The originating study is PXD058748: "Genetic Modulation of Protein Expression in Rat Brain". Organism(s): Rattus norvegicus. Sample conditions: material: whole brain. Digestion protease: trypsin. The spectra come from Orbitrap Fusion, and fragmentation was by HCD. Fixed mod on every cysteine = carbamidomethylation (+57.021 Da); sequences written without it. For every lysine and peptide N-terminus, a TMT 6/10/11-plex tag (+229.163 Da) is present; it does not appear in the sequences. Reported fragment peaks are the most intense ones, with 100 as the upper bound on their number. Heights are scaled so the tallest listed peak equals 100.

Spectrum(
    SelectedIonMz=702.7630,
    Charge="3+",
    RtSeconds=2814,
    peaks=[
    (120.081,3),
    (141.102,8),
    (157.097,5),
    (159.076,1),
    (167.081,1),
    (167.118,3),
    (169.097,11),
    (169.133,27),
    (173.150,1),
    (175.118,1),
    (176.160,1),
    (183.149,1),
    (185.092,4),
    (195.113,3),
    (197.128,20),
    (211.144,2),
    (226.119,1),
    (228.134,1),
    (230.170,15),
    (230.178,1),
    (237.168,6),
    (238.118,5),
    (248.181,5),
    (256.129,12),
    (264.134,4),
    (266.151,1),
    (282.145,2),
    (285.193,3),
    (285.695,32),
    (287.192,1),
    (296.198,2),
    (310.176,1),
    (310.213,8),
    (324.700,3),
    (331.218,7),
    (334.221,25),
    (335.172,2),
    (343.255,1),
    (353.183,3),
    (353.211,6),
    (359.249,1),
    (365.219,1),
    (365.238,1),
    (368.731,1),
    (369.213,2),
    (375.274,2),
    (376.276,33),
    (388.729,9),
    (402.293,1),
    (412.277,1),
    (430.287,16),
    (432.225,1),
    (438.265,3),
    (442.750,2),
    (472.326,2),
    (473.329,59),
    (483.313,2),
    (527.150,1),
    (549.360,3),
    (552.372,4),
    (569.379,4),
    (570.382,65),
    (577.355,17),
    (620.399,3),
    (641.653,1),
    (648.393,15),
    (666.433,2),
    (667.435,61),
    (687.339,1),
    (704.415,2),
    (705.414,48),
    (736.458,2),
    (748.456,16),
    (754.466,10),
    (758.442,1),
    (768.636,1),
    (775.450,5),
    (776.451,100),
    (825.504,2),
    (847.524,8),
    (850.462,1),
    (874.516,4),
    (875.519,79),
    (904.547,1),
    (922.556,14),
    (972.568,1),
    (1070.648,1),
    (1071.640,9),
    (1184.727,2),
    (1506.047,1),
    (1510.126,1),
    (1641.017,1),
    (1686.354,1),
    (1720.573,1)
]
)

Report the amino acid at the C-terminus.
Lysine (K)

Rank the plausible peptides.
TVFAGAVPVLPASPPPK - near certain

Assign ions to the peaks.
120.081: imm. F
141.102: int PA-CO
157.097: int SP-CO
159.076: int AS
167.081: int SP-H2O
167.118: int PP-CO
169.097: int PA
169.133: int VP-CO
183.149: int LP-CO
185.092: int SP
195.113: int PP
197.128: int VP
211.144: int LP
228.134: int GAV
230.170: intact tag
237.168: y(2)(2+)
238.118: int PAS-H2O
256.129: int PAS
264.134: int SPP-H2O
282.145: int SPP
285.695: y(3)(2+)
296.198: int VPV
310.213: int PVL
331.218: b(1)
334.221: y(4)(2+)
353.183: int PASP
359.249: y(1)-NH3
368.731: y(5)-H2O(2+)
369.213: int LPAS
376.276: y(1)
402.293: a(2)
412.277: b(2)-H2O
430.287: b(2)
473.329: y(2)
549.360: a(3)
552.372: y(3)-H2O
570.382: y(3)
577.355: b(3)
620.399: a(4)
648.393: b(4)
667.435: y(4)
705.414: b(5)
736.458: y(5)-H2O
748.456: a(6)
754.466: y(5)
758.442: b(6)-H2O
776.451: b(6)
825.504: y(6)
847.524: a(7)
875.519: b(7)
904.547: y(7)-H2O
922.556: y(7)
972.568: b(8)
1071.640: b(9)
1184.727: b(10)

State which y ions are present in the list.
y1, y2, y3, y4, y5, y6 and y7.

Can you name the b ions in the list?
b1, b2, b3, b4, b5, b6, b7, b8, b9 and b10.

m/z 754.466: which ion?
m/z 754.466 is assigned as y(5), that is, the last 5 residues (SPPPK), charge 1+.